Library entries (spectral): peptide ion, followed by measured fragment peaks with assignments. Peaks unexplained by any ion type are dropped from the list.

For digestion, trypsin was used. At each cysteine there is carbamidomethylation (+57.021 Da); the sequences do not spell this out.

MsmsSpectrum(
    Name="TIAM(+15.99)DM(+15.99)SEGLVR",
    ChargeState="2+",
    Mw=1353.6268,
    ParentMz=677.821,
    mass=np.array([158.0921, 175.1187, 187.1439, 215.1389, 219.0793, 263.0694, 274.1868, 286.1758, 334.1058, 433.2104, 444.2923, 503.2353, 535.2367, 538.7545, 570.7532, 573.3367, 660.3665, 743.4006, 807.4004, 858.4301, 922.4286, 1005.4648, 1069.4650, 1076.5026, 1140.5010]),
    I=np.array([5, 26, 100, 36, 15, 3, 12, 14, 9, 4, 20, 8, 11, 21, 13, 10, 28, 10, 12, 28, 43, 17, 11, 43, 27]),
    label=["y1-NH3", "y1", "a2", "b2", "AM(+15.99) internal", "M(+15.99)D internal", "y2", "b3", "AM(+15.99)D internal", "b4", "y4", "y9-CH4SO 2+", "y9 2+", "y10-CH4SO 2+", "y10 2+", "y5", "y6", "y7-CH4SO", "y7", "y8-CH4SO", "y8", "y9-CH4SO", "y9", "y10-CH4SO", "y10"]
)
Chance of being right: 99%

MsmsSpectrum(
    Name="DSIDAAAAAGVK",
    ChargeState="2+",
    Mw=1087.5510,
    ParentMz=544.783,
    mass=np.array([129.1022, 130.0860, 147.1127, 175.0711, 185.0553, 203.0656, 246.1811, 258.1083, 298.1396, 299.1714, 300.1553, 303.2018, 329.1439, 357.2133, 374.2396, 445.2759, 516.3134, 587.3501, 658.3873, 773.4132, 886.5039]),
    I=np.array([32, 17, 39, 26, 20, 29, 29, 11, 24, 5, 34, 13, 7, 14, 17, 22, 40, 38, 42, 100, 8]),
    label=["y1-H2O", "y1-NH3", "y1", "a2", "b2-H2O", "b2", "y2", "DAA internal", "b3-H2O", "AAGV internal", "IDA internal", "y3", "DAAA internal", "y4-NH3", "y4", "y5", "y6", "y7", "y8", "y9", "y10"]
)
Chance of being right: 99%

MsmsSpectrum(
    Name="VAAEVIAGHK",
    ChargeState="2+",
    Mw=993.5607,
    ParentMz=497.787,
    mass=np.array([102.0551, 110.0713, 115.0865, 129.1021, 130.0861, 143.0812, 143.1176, 147.1125, 167.0922, 171.1124, 173.0918, 195.0869, 201.0865, 242.1494, 266.1238, 266.1601, 272.1236, 284.1708, 300.1543, 341.1923, 343.1960, 368.2101, 371.1917, 377.2151, 379.2080, 394.2188, 412.2289, 448.2533, 525.3129, 624.3819, 735.4139, 753.4236, 806.4480, 824.4600, 877.4851, 895.4967]),
    I=np.array([7, 21, 7, 61, 18, 13, 78, 22, 5, 100, 14, 12, 31, 21, 8, 14, 15, 25, 16, 32, 10, 9, 25, 8, 8, 7, 52, 12, 58, 56, 10, 51, 8, 98, 7, 47]),
    label=["imm E", "imm H", "AA-CO internal", "y1-H2O", "y1-NH3", "AA internal", "a2", "y1", "GH-CO internal", "b2", "AE-CO internal", "GH internal", "AE internal", "b3", "AGH internal", "y2-H2O", "AAE internal", "y2", "AEV internal", "y3", "a4", "y7-H2O 2+", "b4", "y7 2+", "IAGH internal", "y4-H2O", "y4", "y9 2+", "y5", "y6", "y7-H2O", "y7", "y8-H2O", "y8", "y9-H2O", "y9"]
)
Chance of being right: 99%

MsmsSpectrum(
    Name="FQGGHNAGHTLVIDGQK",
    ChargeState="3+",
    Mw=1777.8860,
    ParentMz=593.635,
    mass=np.array([101.0712, 110.0714, 120.0808, 129.1022, 130.0862, 145.0610, 147.1125, 173.0556, 185.1647, 186.0874, 213.1592, 252.1082, 258.1438, 259.1071, 276.1336, 332.1924, 366.1512, 447.2185, 495.2184, 504.2238, 560.3026, 560.7664, 610.3069, 659.3704, 743.3761, 752.3856, 769.3334, 772.4549, 873.4990]),
    I=np.array([8, 61, 100, 62, 31, 6, 51, 8, 9, 10, 8, 11, 12, 15, 18, 32, 7, 20, 13, 8, 22, 9, 6, 18, 9, 18, 4, 14, 12]),
    label=["imm Q", "imm H", "imm F", "y1-H2O", "y1-NH3", "DG-CO internal", "y1", "DG internal", "LV-CO internal", "QG internal", "LV internal", "HN internal", "y2-NH3", "b2-NH3", "b2", "y3", "GGHN internal", "y4", "b10-H2O 2+", "b10 2+", "y5", "b11 2+", "b12 2+", "y6", "y15-H2O 2+", "y15 2+", "b8", "y7", "y8"]
)
Chance of being right: 99%